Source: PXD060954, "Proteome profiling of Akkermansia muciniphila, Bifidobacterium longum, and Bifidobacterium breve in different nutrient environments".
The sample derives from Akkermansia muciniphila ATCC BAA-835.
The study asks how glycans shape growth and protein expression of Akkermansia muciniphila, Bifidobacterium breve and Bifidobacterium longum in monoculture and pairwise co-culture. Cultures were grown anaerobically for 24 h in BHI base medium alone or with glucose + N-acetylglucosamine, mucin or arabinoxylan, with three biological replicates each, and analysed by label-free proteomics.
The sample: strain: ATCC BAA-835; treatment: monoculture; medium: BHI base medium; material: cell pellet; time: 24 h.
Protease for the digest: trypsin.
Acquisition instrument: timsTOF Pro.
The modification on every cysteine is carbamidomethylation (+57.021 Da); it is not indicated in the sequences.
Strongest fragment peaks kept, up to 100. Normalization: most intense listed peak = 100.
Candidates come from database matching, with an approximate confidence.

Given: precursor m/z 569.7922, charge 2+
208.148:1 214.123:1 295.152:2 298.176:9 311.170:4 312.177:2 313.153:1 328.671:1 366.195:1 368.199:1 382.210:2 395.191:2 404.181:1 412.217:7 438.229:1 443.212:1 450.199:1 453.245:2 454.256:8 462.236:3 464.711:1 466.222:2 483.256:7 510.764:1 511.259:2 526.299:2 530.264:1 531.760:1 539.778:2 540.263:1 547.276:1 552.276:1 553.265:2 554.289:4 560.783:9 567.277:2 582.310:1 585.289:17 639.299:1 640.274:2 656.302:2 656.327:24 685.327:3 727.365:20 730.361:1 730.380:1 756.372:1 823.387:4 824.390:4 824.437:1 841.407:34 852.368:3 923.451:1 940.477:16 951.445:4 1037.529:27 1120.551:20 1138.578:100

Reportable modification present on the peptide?
No, none.

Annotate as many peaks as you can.
295.15 (y2-NH3); 298.18 (b3); 311.17 (internal-PVN); 312.18 (y2); 328.67 (y6^2+); 382.21 (internal-PVNA); 395.19 (b4-NH3); 412.22 (b4); 453.25 (internal-PVNAA); 454.26 (y4); 462.24 (y9-NH3^2+); 466.22 (b5-NH3); 483.26 (b5); 510.76 (y10-NH3^2+); 526.30 (a6); 554.29 (b6); 560.78 (parent-H2O^2+); 585.29 (y5); 639.30 (y6-NH3); 656.33 (y6); 685.33 (b7); 727.37 (y7); 756.37 (b8); 824.39 (y8-NH3); 841.41 (y8); 923.45 (y9-NH3); 940.48 (y9); 1037.53 (y10); 1138.58 (parent)

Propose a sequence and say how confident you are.
TPVNAAMAAHR
Reliability: 99%

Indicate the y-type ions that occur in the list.
y2, y4, y5, y6, y7, y8, y9 and y10.

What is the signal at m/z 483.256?
m/z 483.256 is b5: the first 5 residues (TPVNA), charge 1+.

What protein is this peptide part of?
N5-carboxyaminoimidazole ribonucleotide mutase (purE, B2ULR5), residues 119 to 129.